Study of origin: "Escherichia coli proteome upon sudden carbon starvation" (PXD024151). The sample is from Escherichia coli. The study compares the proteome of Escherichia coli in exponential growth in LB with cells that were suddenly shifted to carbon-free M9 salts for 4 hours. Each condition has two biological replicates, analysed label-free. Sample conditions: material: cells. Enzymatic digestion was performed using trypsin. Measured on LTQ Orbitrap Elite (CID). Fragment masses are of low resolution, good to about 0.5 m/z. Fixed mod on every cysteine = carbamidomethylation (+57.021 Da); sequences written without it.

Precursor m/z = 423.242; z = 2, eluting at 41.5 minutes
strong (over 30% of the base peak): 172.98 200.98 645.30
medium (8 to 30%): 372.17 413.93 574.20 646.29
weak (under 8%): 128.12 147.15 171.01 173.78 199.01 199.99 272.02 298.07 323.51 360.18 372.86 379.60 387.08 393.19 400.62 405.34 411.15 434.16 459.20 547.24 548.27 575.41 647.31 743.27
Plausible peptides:
1. SLADVNVK, high
Modifications: none
Monoisotopic mass: 844.4654 Da
Intensity explained: 79%
Bond coverage: 4 of 7
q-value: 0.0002
From protein: Bifunctional protein HldE (hldE, Q7AAQ7)
Residues: 85-92
Precursor neutral mass: 844.469 Da
Order not fixed by the main ion series: S1-L2, N6-K8
Ions assigned: 172.98 = a2, 200.98 = b2, 272.02 = b3, 360.18 = y3, 387.08 = b4, 413.93 = precursor-18^2, 459.20 = y4, 574.20 = y5, 645.30 = y6, 646.29 = y6 13C